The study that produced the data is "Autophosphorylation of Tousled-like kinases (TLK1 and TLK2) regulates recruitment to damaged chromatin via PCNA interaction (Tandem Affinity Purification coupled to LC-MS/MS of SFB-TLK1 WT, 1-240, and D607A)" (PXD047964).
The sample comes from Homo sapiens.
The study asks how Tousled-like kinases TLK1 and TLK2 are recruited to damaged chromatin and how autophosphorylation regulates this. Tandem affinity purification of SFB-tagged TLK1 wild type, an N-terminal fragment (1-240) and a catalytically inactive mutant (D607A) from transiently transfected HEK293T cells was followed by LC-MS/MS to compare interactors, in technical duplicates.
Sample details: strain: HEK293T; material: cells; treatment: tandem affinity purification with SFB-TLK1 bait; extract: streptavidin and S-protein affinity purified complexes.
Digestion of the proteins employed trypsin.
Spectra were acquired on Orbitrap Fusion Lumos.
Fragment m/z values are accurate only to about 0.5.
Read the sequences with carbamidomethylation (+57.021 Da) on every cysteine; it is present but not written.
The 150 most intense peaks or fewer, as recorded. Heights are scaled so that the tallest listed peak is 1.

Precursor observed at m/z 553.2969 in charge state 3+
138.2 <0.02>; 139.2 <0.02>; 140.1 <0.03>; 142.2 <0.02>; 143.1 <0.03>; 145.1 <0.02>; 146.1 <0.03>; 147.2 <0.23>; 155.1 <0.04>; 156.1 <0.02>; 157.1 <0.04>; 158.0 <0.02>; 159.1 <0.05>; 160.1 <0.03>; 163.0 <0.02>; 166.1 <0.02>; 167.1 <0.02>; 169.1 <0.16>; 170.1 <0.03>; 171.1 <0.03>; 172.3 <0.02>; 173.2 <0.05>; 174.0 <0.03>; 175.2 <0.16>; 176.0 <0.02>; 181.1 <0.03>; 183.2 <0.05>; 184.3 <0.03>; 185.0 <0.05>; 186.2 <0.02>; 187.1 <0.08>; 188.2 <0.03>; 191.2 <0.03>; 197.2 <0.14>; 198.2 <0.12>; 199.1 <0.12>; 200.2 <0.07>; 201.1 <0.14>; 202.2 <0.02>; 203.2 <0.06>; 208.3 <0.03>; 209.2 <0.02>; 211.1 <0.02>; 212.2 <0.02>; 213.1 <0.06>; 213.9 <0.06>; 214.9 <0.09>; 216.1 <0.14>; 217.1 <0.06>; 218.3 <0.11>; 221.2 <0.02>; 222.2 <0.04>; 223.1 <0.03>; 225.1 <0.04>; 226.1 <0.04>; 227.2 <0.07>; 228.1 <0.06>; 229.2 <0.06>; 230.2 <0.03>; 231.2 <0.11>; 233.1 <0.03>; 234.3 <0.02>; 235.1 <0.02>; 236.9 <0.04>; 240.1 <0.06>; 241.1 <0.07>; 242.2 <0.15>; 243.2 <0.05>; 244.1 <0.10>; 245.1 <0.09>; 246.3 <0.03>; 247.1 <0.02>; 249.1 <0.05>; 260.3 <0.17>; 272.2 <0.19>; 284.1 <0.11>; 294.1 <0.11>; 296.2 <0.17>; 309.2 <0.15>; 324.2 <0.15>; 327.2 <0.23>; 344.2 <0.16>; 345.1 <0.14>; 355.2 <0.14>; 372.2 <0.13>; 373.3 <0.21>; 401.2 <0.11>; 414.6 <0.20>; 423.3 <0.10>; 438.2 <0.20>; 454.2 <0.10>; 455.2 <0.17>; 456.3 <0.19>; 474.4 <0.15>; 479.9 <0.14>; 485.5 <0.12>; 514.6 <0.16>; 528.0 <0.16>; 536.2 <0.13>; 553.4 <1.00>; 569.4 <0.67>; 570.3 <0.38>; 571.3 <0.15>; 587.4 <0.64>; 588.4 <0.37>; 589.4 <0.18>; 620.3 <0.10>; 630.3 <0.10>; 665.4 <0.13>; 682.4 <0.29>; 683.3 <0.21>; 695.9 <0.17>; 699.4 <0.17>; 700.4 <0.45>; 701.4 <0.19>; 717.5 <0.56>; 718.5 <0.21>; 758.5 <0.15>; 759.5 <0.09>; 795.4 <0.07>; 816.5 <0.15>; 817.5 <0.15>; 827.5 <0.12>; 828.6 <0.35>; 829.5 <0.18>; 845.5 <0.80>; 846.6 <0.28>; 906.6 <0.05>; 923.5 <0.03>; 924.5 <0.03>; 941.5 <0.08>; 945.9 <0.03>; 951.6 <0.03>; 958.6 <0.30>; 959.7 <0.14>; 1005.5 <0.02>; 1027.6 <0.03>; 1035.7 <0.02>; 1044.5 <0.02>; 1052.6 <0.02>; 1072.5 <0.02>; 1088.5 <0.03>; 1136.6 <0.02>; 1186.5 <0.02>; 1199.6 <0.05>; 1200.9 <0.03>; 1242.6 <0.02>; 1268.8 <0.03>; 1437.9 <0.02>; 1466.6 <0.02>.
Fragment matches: 147.2 (y1 +K); 260.3 (y2 +L); 373.3 (y3 +I); 187.1 (y3²⁺); 474.4 (y4 +T); 588.4 (y5 +N); 717.5 (y6 +E); 845.5 (y7 +Q); 423.3 (y7²⁺); 958.6 (y8 +L); 479.9 (y8²⁺); 216.1 (b2 +QS); 344.2 (b3 +Q); 587.4 (b5 +QD); 700.4 (b6 +I); 941.5 (b8 +LQ); 456.3 (y4-H2O); 827.5 (y7-H2O); 327.2 (b3-NH3); 454.2 (b4-H2O); 455.2 (b4-NH3); 569.4 (b5-H2O); 682.4 (b6-H2O); 795.4 (b7-H2O); 923.5 (b8-H2O); 924.5 (b8-NH3); 1052.6 (b9-H2O); 536.2 (b9²⁺ or y9²⁺); 589.4 (y5 isotope); 701.4 (b6 isotope); 718.5 (y6 isotope); 846.6 (y7 isotope); 959.7 (y8 isotope)
Candidates: {"QSQQDILQENTILK": "secure, 99%"}
Mods: none; Theoretical neutral mass: 1656.8683 Da; Backbone bonds with an ion: 11 of 13; Neutral mass: 1656.869 Da; Order taken from the database: Q1-S2, Q4-D5